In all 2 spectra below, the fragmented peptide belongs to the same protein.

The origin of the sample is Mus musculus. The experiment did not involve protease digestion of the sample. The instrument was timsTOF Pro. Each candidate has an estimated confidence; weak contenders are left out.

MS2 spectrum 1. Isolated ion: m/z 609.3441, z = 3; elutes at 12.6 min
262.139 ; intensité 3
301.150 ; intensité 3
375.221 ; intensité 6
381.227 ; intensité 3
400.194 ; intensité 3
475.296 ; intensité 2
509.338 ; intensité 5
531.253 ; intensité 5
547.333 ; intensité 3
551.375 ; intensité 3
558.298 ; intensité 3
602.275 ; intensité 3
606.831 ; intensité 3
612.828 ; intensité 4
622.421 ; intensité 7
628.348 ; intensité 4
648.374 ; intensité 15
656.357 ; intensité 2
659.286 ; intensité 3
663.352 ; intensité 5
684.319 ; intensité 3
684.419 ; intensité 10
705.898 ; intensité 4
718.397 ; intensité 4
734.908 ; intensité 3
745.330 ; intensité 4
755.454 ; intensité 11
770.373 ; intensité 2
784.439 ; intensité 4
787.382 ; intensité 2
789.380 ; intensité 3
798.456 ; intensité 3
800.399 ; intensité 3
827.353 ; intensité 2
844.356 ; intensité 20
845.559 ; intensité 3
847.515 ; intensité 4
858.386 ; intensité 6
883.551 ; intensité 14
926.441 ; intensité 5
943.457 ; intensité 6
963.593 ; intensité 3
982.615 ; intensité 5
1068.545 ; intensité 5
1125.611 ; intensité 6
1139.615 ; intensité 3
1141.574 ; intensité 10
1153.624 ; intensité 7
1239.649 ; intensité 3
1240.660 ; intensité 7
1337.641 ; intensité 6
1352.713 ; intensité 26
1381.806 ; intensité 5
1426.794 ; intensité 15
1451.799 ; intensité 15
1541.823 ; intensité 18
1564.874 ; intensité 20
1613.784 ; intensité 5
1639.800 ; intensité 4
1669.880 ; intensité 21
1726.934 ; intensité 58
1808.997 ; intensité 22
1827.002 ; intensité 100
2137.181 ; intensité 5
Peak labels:
y2 262.139
y3 375.221
y6 684.419
y7 755.454
y8 883.551
y9 982.615
y12^2 648.374
y13 1426.794
y14 1541.823
y16 1726.934
b5 531.253
b9 943.457
b12 1239.649
b13 1352.713
b14 1451.799
b15 1564.874
y10-NH3^2 547.333
b8-NH3 827.353
b9-NH3 926.441
internal GKD 301.150
Interpretation: VGKDMANQVKAPLVLKD, probability 99%

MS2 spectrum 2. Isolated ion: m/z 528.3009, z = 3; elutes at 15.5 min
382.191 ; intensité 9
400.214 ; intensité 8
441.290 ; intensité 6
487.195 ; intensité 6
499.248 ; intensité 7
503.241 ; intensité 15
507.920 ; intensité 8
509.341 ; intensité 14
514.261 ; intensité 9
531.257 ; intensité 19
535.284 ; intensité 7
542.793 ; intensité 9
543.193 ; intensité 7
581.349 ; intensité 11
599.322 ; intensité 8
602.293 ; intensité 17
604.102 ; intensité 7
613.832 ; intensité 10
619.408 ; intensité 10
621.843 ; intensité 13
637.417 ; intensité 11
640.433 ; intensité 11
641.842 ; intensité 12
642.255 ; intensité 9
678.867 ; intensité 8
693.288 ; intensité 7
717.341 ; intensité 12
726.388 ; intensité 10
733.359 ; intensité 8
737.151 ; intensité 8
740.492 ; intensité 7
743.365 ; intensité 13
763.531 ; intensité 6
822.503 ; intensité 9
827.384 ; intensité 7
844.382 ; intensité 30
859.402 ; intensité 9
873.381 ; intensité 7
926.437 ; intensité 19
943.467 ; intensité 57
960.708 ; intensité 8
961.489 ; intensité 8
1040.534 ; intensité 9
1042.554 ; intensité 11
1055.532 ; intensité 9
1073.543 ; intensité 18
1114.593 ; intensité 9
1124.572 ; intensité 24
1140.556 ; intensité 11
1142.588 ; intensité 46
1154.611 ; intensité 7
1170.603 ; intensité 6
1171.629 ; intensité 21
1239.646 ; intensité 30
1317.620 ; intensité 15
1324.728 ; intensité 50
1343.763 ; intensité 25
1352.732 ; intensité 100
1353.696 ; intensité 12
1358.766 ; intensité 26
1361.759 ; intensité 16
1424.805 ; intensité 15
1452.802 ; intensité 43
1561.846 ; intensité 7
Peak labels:
y6 640.433
b4 400.214
b5 531.257
b6 602.293
b8 844.382
b9 943.467
b11 1142.588
b12 1239.646
b13 1352.732
b14^2 726.388
b8-NH3 827.384
b9-NH3 926.437
b11-H2O 1124.572
a11 1114.593
a13 1324.728
Interpretation: VGKDMANQVKAPLVL, probability 99%

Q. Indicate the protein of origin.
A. Parkinson disease protein 7 homolog (Park7, Q99LX0).

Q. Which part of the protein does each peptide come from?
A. VGKDMANQVKAPLVL (173-187), VGKDMANQVKAPLVLKD (173-189).

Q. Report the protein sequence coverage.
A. 9% (17 of 189 residues).